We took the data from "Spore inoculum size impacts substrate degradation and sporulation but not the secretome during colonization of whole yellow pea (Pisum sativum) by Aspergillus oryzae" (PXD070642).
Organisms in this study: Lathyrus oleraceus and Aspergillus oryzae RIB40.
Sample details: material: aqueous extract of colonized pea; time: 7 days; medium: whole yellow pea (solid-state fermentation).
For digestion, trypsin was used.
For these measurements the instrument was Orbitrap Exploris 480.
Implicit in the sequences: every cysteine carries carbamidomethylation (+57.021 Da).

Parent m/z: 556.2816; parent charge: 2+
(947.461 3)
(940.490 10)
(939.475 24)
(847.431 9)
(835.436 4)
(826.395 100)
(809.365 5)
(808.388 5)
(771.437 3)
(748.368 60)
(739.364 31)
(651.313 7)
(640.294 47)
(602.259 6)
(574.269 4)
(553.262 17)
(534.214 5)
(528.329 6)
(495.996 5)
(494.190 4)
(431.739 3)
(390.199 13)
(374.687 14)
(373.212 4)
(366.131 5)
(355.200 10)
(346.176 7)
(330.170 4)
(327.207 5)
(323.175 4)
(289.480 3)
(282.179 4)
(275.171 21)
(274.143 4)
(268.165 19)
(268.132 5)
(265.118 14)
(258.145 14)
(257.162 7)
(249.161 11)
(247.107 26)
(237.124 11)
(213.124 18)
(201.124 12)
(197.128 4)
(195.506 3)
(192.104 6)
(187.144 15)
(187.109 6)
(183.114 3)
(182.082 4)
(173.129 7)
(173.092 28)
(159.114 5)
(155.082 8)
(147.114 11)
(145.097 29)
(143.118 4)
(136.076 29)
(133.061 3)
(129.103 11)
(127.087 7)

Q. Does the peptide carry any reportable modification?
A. No, there is none to report.

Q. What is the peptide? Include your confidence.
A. ATISVSYDQK
Posterior probability: 99%

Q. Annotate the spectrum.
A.
y1-H2O: 129.103
Imm-Y: 136.076
a2: 145.097
y1: 147.114
b2-H2O: 155.082
int SV-CO: 159.114
b2: 173.092
int IS-CO: 173.129
int IS-H2O: 183.114
int SV: 187.109
int IS: 201.124
y2-H2O: 257.162
y2-NH3: 258.145
b3-H2O: 268.165
int SVS: 274.143
y2: 275.171
b4-H2O: 355.200
int SYD: 366.131
b4: 373.212
y3: 390.199
int SYDQ: 494.190
y4: 553.262
y5: 640.294
y6: 739.364
y7-H2O: 808.388
y7-NH3: 809.365
y7: 826.395
y8: 939.475